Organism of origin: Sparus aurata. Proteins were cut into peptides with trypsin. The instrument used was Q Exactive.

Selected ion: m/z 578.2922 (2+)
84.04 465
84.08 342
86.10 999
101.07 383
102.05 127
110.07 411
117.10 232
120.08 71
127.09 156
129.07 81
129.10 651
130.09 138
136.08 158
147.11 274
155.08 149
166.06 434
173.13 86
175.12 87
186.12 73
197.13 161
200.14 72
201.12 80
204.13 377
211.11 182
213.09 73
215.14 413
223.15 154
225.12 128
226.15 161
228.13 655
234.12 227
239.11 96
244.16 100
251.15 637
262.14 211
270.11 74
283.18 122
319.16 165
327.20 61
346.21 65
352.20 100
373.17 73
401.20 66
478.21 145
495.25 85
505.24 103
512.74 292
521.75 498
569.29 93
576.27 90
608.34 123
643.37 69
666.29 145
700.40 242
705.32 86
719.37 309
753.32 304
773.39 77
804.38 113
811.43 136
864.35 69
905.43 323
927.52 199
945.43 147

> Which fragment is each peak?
{"immonium E-H2O": 84.04, "immonium K-NH3": 84.08, "immonium L/I": 86.10, "immonium E": 102.05, "immonium H": 110.07, "y1-H2O": 129.10, "y1-NH3": 130.09, "y1": 147.11, "y2-H2O": 186.12, "y2": 204.13, "a2": 223.15, "b2": 251.15, "y3": 319.16, "b3": 352.20, "internal-TVEA": 401.20, "y4": 505.24, "y9-H2O++": 512.74, "y9++": 521.75, "p-H2O++": 569.29, "y5": 576.27, "y6": 705.32, "y7": 804.38, "y8": 905.43}

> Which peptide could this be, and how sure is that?
IHTVEAWDGK
ID confidence: 99%

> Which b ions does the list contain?
b2 and b3.

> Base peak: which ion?
The annotation at m/z 86.10 is immonium L/I, which stands for the immonium ion of leucine or isoleucine.

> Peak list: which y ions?
y1, y2, y3, y4, y5, y6, y7, y8 and y9.